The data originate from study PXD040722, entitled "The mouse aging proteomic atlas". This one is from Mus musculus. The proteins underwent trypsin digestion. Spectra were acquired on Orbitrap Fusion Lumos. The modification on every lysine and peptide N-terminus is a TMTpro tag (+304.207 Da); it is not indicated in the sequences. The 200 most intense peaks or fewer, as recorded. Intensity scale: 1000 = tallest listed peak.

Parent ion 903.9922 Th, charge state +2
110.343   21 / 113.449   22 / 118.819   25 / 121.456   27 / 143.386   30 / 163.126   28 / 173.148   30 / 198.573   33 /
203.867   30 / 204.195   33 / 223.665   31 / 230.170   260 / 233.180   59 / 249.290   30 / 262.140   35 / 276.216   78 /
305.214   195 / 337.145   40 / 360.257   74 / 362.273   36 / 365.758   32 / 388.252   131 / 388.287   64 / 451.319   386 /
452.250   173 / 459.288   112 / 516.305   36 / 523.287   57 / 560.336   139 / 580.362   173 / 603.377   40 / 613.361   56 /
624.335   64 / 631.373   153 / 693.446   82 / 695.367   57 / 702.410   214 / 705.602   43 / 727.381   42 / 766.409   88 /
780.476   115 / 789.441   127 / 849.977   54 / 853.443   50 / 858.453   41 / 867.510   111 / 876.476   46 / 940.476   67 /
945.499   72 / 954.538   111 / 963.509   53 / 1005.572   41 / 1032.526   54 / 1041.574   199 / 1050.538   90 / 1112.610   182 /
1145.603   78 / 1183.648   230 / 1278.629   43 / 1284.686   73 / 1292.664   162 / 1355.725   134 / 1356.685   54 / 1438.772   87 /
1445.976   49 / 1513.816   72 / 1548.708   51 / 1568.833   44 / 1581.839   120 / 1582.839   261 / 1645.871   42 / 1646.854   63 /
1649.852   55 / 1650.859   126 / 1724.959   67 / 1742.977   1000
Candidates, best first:
1. M(+15.99)ATAASSSSLEK [0.99]
Modified residues: oxidation on M1
Formula: C63[13C]14H133N15[15N]4O27S
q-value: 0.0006
Termini: one end was not made by the enzyme
Residues whose order the peaks leave open: none
Marked peaks:
| m/z | ion |
|---|---|
| 451.319 | y(1) |
| 1183.648 | y(9) |
| 702.410 | b(5)-CH4SO |
| 1041.574 | y(7) |
| 305.214 | intact tag |
| 1112.610 | y(8) |
| 580.362 | y(2) |
| 452.250 | b(1) |
| 1292.664 | b(11)-CH4SO |
| 631.373 | b(4)-CH4SO |
| 560.336 | b(3)-CH4SO |
| 1355.725 | y(11) |
| 789.441 | b(6)-CH4SO |
| 780.476 | y(4) |
| 459.288 | b(2)-CH4SO |
| 954.538 | y(6) |
| 867.510 | y(5) |
| 1050.538 | b(9)-CH4SO |
| 766.409 | b(5) |
| 693.446 | y(3) |
| 1284.686 | y(10) |
| 940.476 | b(7) |
| 624.335 | b(3) |
| 523.287 | b(2) |
| 695.367 | b(4) |
| 963.509 | b(8)-CH4SO |
| 853.443 | b(6) |
| 876.476 | b(7)-CH4SO |